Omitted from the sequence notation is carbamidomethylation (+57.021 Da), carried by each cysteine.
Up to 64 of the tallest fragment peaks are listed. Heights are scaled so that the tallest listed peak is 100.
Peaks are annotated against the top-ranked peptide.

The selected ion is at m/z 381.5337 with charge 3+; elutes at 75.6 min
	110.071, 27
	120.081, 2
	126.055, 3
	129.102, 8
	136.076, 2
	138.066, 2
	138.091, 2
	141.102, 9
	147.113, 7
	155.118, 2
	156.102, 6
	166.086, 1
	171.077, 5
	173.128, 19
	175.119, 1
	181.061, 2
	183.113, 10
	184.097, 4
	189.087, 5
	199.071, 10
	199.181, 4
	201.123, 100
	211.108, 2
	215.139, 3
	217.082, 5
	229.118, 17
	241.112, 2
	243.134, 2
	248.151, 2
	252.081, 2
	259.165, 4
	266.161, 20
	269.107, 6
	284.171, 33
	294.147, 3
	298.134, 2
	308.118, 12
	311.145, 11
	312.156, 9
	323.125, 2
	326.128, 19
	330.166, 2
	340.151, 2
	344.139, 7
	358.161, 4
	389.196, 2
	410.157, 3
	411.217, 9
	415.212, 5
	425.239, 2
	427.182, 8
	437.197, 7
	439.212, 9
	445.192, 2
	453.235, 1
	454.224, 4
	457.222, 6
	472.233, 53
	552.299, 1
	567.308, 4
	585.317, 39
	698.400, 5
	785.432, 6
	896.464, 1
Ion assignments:
147.113,y1
284.171,y2
415.212,y3
472.233,y4
585.317,y5
698.400,y6
785.432,y7
229.118,b2
358.161,b3
445.192,b4
129.102,y1-H2O
266.161,y2-H2O
454.224,y4-H2O
896.464,y8-H2O
211.108,b2-H2O
340.151,b3-H2O
427.182,b4-H2O
201.123,a2
330.166,a3
189.087,internal ES-CO
199.071,internal ES-H2O
215.139,internal LE-CO
217.082,internal ES
241.112,internal MH-CO
243.134,internal LE
269.107,internal MH
326.128,internal GMH
439.212,internal IGMH
110.071,imm(H)
Putative IDs:
1) DLESIIGMHK [99%]
Mods: none | Molecular formula: C49H83N13O16S | Mass error: -0.8 ppm | Intensity explained: 71% | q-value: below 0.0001 | Order taken from the database: D1-L2

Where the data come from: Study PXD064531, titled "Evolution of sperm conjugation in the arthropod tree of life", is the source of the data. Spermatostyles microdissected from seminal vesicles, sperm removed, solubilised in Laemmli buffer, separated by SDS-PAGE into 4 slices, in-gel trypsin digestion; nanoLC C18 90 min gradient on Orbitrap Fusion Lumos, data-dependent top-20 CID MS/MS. Experimental condition: organism: Cuerna striata; material: spermatostyles (pooled from several males); extract: SDS-PAGE gel slice, in-gel tryptic digest; fraction: gel slice 2. The proteins had been digested by trypsin. Analysis was carried out on Orbitrap Fusion Lumos.